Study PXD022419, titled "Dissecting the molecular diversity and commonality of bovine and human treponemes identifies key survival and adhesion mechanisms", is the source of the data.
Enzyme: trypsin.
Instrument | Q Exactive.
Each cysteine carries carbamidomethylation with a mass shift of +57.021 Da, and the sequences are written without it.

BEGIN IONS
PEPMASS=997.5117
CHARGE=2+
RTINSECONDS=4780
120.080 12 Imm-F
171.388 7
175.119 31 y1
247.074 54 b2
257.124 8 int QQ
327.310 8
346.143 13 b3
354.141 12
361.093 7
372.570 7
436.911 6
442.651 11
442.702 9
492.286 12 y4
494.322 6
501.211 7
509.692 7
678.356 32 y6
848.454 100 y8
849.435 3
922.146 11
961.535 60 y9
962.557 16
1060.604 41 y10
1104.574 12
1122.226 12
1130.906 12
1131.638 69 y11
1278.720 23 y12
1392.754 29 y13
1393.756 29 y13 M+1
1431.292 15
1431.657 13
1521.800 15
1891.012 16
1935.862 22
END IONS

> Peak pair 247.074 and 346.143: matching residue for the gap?
For a gap of 99.069, the match is valine (V), with residue mass 99.068.

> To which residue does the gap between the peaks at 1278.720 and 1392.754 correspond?
The interval measures 114.034 and matches asparagine (N), residue mass 114.043.

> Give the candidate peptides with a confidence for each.
#1 MDVQQNFAVIGLGEFGIR (confidence 99%)

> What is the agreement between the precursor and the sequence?
Calc. m/z 997.5118, error -0.1 ppm.

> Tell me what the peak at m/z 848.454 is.
The peak at m/z 848.454 comes from y8, that is, the last 8 residues (GLGEFGIR), charge 1+.